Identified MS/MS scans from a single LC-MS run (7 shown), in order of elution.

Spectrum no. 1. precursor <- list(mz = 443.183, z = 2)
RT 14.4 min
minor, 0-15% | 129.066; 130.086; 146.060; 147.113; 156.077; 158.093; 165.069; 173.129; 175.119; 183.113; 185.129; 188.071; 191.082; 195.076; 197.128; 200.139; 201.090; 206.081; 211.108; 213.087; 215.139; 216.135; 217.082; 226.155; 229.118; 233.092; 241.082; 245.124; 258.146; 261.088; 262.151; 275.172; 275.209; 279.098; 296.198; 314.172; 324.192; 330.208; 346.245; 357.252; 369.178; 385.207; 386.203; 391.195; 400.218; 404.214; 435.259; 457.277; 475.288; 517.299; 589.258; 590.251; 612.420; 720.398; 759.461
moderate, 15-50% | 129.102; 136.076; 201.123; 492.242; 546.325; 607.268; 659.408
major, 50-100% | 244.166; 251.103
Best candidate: DYDTESR, confident, 99%
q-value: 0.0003
Protein match: Oligoendopeptidase F (Ferpe_1520, H9UDJ5)
Species: Fervidobacterium pennivorans
Fragment ions: 136.076 [Y immonium]; 158.093 [y1-NH3]; 175.119 [y1]; 245.124 [y2-NH3]; 251.103 [a2]; 261.088 [b2-H2O]; 262.151 [y2]; 279.098 [b2]; 391.195 [y3]; 492.242 [y4]; 589.258 [y5-H2O]; 607.268 [y5]

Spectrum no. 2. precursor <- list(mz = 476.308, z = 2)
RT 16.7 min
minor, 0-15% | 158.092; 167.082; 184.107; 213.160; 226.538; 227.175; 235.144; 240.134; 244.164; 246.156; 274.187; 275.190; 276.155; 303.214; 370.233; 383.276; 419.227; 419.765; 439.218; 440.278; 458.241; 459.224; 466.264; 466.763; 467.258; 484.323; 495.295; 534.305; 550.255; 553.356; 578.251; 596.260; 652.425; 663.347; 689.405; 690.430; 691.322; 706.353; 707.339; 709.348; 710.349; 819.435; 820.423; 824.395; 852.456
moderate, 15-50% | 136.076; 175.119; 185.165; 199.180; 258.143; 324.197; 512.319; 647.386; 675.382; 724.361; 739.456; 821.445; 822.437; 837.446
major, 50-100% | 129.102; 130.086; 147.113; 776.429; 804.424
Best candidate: IVSVIHKR, fairly confident, 90%
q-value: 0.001
Protein match: Activator of Hsp90 ATPase homologue 1/2-like C-terminal domain-containing protein (Ferpe_1304, H9UCY8)
Species: Fervidobacterium pennivorans
Fragment ions: 158.092 [y1-NH3]; 175.119 [y1]; 185.165 [a2]; 213.160 [b2]; 303.214 [y2]; 370.233 [y6²⁺]; 419.765 [y7²⁺]; 440.278 [y3]; 553.356 [y4]; 652.425 [y5]; 739.456 [y6]
Another precursor seems to contribute: IIREYEK, 2+, precursor 475.77. Ions: 147.113 [y1]; 227.175 [b2]; 276.155 [y2]; 383.276 [b3]; 439.218 [y3]; 512.319 [b4]; 675.382 [b5]; 724.361 [y5]; 804.424 [b6]; 837.446 [y6]

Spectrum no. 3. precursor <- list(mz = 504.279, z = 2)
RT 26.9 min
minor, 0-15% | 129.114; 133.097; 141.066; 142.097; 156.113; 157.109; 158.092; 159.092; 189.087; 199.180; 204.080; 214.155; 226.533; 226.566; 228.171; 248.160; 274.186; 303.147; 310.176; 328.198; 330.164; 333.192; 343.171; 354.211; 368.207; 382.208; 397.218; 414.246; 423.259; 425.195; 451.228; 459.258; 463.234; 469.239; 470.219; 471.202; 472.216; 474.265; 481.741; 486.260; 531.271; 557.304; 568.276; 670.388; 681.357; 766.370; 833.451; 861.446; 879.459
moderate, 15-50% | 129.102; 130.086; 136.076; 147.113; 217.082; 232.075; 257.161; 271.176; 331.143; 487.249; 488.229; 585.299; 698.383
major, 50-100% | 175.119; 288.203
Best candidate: RADELLYK, confident, 99%
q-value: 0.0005
Protein match: PAS domain S-box/diguanylate cyclase (GGDEF) domain-containing protein (Ferpe_1131, H9UCI9)
Species: Fervidobacterium pennivorans
Fragment ions: 129.102 [y1-H2O]; 129.114 [a1]; 130.086 [y1-NH3]; 136.076 [Y immonium]; 147.113 [y1]; 310.176 [y2]; 343.171 [b3]; 423.259 [y3]; 472.216 [b4]; 557.304 [a5]; 568.276 [b5-NH3]; 585.299 [b5]; 670.388 [a6]; 681.357 [b6-NH3]; 698.383 [b6]; 833.451 [a7]; 861.446 [b7]

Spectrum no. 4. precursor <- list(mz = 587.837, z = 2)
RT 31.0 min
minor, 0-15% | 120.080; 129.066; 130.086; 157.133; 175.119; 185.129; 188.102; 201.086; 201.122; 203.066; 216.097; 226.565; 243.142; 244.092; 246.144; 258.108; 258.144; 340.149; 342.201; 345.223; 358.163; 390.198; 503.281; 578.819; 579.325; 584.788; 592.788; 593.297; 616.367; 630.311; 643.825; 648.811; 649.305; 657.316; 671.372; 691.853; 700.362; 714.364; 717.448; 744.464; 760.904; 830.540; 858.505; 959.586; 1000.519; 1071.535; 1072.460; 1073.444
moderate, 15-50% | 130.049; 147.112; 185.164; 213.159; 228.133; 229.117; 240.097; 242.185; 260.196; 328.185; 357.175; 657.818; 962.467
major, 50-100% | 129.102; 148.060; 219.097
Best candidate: NTELKESILK, fairly confident, 90%
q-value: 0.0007
Protein match: ABC-type dipeptide/oligopeptide/nickel transport system, permease component (Ferpe_1460, H9UDD6)
Species: Fervidobacterium pennivorans
Fragment ions: 129.102 [y1-H2O]; 130.086 [y1-NH3]; 147.112 [y1]; 188.102 [a2]; 216.097 [b2]; 242.185 [y2-H2O]; 260.196 [y2]; 579.325 [precursor-NH3²⁺]; 717.448 [y6]; 830.540 [y7]

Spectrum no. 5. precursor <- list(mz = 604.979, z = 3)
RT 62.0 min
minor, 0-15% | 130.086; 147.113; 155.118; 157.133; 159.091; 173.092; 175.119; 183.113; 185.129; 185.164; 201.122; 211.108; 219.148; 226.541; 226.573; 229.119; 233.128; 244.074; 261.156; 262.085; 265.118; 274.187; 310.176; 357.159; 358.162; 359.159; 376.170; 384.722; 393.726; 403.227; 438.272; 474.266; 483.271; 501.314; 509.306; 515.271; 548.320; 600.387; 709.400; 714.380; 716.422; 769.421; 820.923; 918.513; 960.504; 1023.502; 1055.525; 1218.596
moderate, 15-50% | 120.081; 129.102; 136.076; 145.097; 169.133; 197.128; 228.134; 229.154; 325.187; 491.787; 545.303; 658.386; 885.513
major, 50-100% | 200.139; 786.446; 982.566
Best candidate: TASSGLAHQFVGAYIYK, fairly confident, 90%
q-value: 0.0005
Protein match: CRISPR system single-strand-specific deoxyribonuclease Cas10/Csm1 (subtype III-A) (Ferpe_1554, H9UDM8)
Species: Fervidobacterium pennivorans
Fragment ions: 120.081 [F immonium]; 129.102 [y1-H2O]; 130.086 [y1-NH3]; 136.076 [Y immonium]; 145.097 [a2]; 147.113 [y1]; 173.092 [b2]; 310.176 [y2]; 714.380 [y6]; 820.923 [y15²⁺]

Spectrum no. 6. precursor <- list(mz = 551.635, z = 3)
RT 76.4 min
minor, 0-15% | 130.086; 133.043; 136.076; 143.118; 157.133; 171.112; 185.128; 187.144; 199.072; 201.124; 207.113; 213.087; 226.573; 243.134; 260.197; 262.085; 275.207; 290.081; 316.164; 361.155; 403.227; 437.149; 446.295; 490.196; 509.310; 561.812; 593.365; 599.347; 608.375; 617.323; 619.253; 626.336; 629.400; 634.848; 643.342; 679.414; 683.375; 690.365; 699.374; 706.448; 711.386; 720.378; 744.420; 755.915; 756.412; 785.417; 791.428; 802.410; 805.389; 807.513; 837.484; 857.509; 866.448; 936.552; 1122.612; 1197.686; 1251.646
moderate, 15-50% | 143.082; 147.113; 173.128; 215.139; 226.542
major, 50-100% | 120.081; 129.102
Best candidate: AALESTDKMIFSVIK, confident, 99%
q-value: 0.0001
Protein match: Orotidine 5'-phosphate decarboxylase (Ferpe_0841, H9UBR4)
Species: Fervidobacterium pennivorans
Fragment ions: 120.081 [F immonium]; 129.102 [y1-H2O]; 130.086 [y1-NH3]; 143.082 [b2]; 147.113 [y1]; 157.133 [int. AL-CO]; 185.128 [int. AL]; 215.139 [y4-NH3²⁺]; 260.197 [y2]; 446.295 [y4]; 593.365 [y5]; 626.336 [y11-NH3²⁺]; 634.848 [y11²⁺]; 690.365 [y12-H2O²⁺]; 699.374 [y12²⁺]; 706.448 [y6]; 755.915 [y13²⁺]; 756.412 [y13²⁺+i]; 791.428 [y14²⁺]; 837.484 [y7]; 1251.646 [y11-NH3]
Another precursor seems to contribute: IETLPDKLDILVER, 3+, precursor 551.99. Ions: 243.134 [b2]; 403.227 [y3]; 629.400 [y5]; 744.420 [y6]; 857.509 [y7]; 1197.686 [y10]

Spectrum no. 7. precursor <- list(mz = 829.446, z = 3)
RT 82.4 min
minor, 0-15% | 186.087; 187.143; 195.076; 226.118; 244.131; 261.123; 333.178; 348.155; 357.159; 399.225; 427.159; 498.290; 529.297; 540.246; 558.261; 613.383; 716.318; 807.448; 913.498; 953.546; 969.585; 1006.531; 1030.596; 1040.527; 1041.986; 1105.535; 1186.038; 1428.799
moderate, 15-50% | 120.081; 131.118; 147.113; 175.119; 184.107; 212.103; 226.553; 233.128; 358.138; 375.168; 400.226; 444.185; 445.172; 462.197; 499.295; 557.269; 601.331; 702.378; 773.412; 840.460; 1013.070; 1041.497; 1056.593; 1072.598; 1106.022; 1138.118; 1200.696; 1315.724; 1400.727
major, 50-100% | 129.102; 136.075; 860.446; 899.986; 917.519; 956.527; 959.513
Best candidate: NPYSIIGQGQIDKIVSATPESLR, confident, 99%
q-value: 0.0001
Protein match: Chromosome partition protein Smc (smc, H9UEK4)
Species: Fervidobacterium pennivorans
Fragment ions: 136.075 [Y immonium]; 175.119 [y1]; 184.107 [a2]; 186.087 [int. GQ]; 195.076 [b2-NH3]; 212.103 [b2]; 233.128 [int. PY-CO]; 244.131 [y4-NH3²⁺]; 261.123 [int. PY]; 348.155 [int. PYS]; 357.159 [b3-H2O]; 358.138 [b3-NH3]; 375.168 [b3]; 444.185 [b4-H2O]; 445.172 [b4-NH3]; 462.197 [b4]; 557.269 [b5-H2O]; 558.261 [b5-NH3]; 601.331 [y5]; 702.378 [y6]; 773.412 [y7]; 807.448 [y15²⁺]; 860.446 [y8]; 899.986 [y17²⁺]; 956.527 [y18²⁺]; 959.513 [y9]; 1013.070 [y19²⁺]; 1041.497 [b10-NH3]; 1056.593 [y20²⁺]; 1072.598 [y10]; 1138.118 [y21²⁺]; 1200.696 [y11]; 1315.724 [y12]; 1428.799 [y13]

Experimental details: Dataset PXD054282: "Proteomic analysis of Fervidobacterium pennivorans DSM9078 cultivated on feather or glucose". Biological source: Fervidobacterium pennivorans DSM 9078. enzyme=trypsin. Run on Orbitrap Exploris 480.